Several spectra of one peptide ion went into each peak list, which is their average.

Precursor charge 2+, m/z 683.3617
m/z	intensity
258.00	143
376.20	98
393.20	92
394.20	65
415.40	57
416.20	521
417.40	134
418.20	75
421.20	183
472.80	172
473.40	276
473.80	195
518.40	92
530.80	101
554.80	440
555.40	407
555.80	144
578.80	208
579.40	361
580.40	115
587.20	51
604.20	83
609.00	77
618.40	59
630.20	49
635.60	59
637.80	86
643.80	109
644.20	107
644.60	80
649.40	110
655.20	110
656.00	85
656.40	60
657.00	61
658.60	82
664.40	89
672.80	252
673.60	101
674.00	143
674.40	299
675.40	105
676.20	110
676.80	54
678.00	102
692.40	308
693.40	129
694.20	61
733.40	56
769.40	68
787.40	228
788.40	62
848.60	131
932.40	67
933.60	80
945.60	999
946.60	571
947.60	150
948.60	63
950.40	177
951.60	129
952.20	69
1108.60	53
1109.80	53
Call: SGIYPGVLYPGSR, confident, 99%
PTMs: none; Monoisotopic mass: 1364.7089 Da; Intensity explained: 54%; Backbone bonds with an ion: 6 of 12; Order taken from the database: S1-I3, G6-V7, P10-R13
Labelled peaks: 258.00 b3, 393.20 a4, 416.20 y4, 417.40 y4 isotope, 421.20 b4, 473.40 y9^2+, 518.40 b5, 554.80 y10^2+, 579.40 y5, 580.40 y5 isotope, 692.40 y6, 693.40 y6 isotope, 769.40 b8-H2O, 787.40 b8, 788.40 b8 isotope, 848.60 y8, 932.40 b9-H2O, 945.60 y9, 946.60 y9 isotope, 950.40 b9, 951.60 b9 isotope, 1108.60 y10

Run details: The sample under study is from Danio rerio. Acquired with CID fragmentation. Fragments were measured at unit resolution, so match them within 0.5 m/z.